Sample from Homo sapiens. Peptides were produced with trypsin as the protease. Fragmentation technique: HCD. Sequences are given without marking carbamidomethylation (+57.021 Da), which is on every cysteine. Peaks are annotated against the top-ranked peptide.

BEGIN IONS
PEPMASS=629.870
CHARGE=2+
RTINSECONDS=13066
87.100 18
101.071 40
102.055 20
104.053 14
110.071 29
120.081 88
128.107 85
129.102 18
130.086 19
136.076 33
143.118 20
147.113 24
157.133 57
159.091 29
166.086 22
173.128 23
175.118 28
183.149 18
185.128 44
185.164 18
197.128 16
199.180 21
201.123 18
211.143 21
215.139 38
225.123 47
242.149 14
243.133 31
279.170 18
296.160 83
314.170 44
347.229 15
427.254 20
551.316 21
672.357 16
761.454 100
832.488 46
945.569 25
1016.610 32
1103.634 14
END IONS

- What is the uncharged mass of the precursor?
  Mass (neutral) 1257.725 Da, computed as (m/z − 1.00728) × 2.

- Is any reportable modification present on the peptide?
  Yes, namely acetylation on the N-terminus.

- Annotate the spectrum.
  * 147.113 = y1 +K
* 347.229 = y3 +SL
* 551.316 = y5 +FG
* 761.454 = y7 +PL
* 832.488 = y8 +A
* 945.569 = y9 +L
* 1016.610 = y10 +A
* 1103.634 = y11 +S
* 243.133 = b2 +[Acetyl]-LS
* 314.170 = b3 +A
* 427.254 = b4 +L
* 129.102 = y1-H2O
* 130.086 = y1-NH3
* 225.123 = b2-H2O
* 296.160 = b3-H2O
* 128.107 = a1
* 215.139 = a2
* 157.133 = internal AL-CO
* 173.128 = internal SL-CO
* 183.149 = internal PL-CO
* 185.128 = internal AL
* 201.123 = internal SL
* 211.143 = internal PL
* 120.081 = imm. F

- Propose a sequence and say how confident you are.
  [Acetyl]-LSALAPLFGSLK
ID confidence: 99%

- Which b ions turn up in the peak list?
  b2, b3 and b4.

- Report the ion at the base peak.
  That's y7 at m/z 761.454, in other words the last 7 residues (PLFGSLK), charge 1+.